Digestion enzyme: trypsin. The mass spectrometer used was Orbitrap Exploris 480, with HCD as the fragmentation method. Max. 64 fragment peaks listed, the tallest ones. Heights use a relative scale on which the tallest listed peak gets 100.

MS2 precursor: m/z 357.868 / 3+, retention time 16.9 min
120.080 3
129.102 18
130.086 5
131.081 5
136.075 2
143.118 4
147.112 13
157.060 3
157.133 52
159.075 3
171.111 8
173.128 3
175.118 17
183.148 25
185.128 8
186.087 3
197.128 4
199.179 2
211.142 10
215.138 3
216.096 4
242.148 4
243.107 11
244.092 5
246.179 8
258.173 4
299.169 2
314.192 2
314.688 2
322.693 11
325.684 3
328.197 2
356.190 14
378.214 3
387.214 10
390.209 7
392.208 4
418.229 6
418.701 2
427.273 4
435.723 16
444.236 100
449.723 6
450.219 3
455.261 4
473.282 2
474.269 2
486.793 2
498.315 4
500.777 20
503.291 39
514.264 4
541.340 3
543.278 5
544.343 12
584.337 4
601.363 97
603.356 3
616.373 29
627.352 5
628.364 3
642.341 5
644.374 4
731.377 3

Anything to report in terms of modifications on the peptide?
Negative.

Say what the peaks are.
175.118 y1 +R, 258.173 y4++ +ALR, 644.374 y5 +E, 322.693 y5++, 387.214 y6++ +E, 444.236 y7++ +N, 500.777 y8++ +L, 185.128 b2 +AL, 299.169 b3 +N, 314.192 y2-NH3, 427.273 y3-NH3, 498.315 y4-NH3, 627.352 y5-NH3, 435.723 y7-NH3++, 157.133 a2

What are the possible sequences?
#1 ALNEEALRR [firm]

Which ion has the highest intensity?
The signal at m/z 444.236 is annotated y7++: the last 7 residues (NEEALRR), charge 2+.

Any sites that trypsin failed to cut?
Missed sites: 1, after R8.